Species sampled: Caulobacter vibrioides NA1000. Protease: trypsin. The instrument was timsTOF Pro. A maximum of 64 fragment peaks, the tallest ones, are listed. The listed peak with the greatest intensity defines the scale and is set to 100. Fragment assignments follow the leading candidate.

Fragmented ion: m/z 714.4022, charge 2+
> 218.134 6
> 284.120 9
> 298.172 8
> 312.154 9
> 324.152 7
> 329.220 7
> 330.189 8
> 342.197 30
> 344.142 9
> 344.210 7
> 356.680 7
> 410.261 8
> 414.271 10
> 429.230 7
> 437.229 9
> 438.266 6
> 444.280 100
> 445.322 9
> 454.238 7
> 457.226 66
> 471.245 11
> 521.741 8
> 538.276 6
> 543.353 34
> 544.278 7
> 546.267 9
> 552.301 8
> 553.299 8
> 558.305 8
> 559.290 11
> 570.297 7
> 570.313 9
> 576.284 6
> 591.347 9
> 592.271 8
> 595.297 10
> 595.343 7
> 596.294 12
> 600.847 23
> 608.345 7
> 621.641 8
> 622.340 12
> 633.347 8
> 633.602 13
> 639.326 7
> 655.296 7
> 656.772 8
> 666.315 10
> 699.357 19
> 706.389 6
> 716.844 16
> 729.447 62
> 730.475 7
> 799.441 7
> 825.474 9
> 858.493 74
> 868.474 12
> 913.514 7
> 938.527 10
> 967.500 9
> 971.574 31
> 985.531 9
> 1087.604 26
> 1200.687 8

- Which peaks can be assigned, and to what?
  y4: 444.28
y5 +V: 543.35
y7 +SV: 729.45
y8 +Q[Deamidated]: 858.49
y9 +L: 971.57
b3 +DLI: 342.20
b4 +D: 457.23
b5 +L: 570.31
b6 +Q[Deamidated]: 699.36
y3-18: 329.22
y11-18^2+: 591.35
b5-18: 552.30
b9-17: 967.50
a4: 429.23
internal IDLQ[Deamidated]: 471.25

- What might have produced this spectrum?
  DLIDLQ[Deamidated]SVVPSLK - 99%

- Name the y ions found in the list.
  y4, y5, y7, y8 and y9.